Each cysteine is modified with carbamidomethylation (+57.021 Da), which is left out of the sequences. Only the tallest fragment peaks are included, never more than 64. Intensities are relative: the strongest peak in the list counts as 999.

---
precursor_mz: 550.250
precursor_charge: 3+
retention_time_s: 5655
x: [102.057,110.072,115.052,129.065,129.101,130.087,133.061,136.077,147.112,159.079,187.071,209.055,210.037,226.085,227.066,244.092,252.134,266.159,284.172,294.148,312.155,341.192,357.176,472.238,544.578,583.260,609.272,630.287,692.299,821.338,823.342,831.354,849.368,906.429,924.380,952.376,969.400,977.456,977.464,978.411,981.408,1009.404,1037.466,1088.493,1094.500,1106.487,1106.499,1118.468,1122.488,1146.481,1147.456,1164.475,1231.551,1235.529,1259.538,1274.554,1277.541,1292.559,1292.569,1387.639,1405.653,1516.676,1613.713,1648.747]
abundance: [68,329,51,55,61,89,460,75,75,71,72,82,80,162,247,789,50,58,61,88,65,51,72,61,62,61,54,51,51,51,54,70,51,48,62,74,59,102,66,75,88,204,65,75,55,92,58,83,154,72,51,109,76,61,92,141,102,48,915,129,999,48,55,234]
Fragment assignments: 147.112 = y1 +K | 284.172 = y2 +H | 341.192 = y3 +G | 472.238 = y4 +M | 977.464 = y8 | 1106.499 = y9 +E | 1235.529 = y10 +E | 1292.569 = y11 +G | 1405.653 = y12 +L | 244.092 = b2 +DQ | 357.176 = b3 +L | 129.101 = y1-H2O | 130.087 = y1-NH3 | 266.159 = y2-H2O | 583.260 = y5-H2O | 1088.493 = y9-H2O | 609.272 = y10-H2O++ | 1274.554 = y11-H2O | 1387.639 = y12-H2O | 1516.676 = y13-NH3 | 226.085 = b2-H2O | 227.066 = b2-NH3 | 544.578 = parent-NH3+++ | 187.071 = int(GE) | 110.072 = Imm-H | 136.077 = Imm-Y
Peptide call: DQLGEEGYREMGHK
Reliability: near certain
Modifications: none; Monoisotopic mass: 1647.7311 Da; Intensity explained: 59%; Bonds covered: 9 of 13; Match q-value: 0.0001

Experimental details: The sample: organism: Hordeum vulgare; strain: Golden Promise; material: embryo; extract: phosphopeptide enrichment (HAMMOC, titania). Protease: trypsin. Data acquired on TripleTOF 5600.